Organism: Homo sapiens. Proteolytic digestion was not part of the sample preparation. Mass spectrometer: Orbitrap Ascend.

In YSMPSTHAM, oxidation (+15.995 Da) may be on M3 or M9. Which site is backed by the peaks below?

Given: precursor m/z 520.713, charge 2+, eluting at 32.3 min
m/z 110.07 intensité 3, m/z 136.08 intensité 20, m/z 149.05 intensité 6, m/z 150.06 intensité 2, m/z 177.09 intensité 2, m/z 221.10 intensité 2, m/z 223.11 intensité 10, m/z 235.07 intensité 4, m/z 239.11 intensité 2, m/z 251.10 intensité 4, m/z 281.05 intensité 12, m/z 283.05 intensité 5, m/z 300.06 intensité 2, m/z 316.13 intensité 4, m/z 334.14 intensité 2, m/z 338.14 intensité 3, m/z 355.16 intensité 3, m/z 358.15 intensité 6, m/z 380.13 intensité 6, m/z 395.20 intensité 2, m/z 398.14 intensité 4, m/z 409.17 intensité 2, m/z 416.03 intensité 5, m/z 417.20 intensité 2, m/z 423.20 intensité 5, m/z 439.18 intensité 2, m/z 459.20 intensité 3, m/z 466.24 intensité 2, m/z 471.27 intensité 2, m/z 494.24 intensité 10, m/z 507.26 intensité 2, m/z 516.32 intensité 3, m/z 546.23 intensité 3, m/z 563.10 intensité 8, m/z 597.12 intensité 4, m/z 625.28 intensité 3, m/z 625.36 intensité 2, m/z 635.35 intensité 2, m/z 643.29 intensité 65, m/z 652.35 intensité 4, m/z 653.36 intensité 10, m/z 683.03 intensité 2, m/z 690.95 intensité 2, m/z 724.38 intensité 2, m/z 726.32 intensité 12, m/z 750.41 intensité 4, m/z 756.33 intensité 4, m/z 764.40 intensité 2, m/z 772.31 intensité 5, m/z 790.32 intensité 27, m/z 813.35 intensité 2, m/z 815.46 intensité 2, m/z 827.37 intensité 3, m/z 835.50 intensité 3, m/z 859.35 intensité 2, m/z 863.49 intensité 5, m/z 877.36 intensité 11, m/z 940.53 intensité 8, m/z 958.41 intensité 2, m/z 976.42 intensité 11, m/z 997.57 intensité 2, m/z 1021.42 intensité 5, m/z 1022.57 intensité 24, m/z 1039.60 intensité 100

The evidence from y3 at 358.15, b3 at 398.14 and y6 at 643.29 fits M3 and not M9. Site: M3. Peptide: YSM(ox)PSTHAM.

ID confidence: 0.99
Peak labels: H immonium at 110.07; Y immonium at 136.08; y1 at 150.06; y2 at 221.10; a2 at 223.11; b2 at 251.10; b3-CH4SO at 334.14; y3 at 358.15; b3-H2O at 380.13; b3 at 398.14; int(PSTH) at 423.20; y8(2+) at 439.18; y4 at 459.20; int(PSTHA) at 494.24; y5 at 546.23; y6-H2O at 625.28; y6 at 643.29; y7-CH4SO at 726.32; b7-CH4SO at 756.33; y7-H2O at 772.31; y7 at 790.32; y8-CH4SO at 813.35; b8-CH4SO at 827.37; y8-H2O at 859.35; y8 at 877.36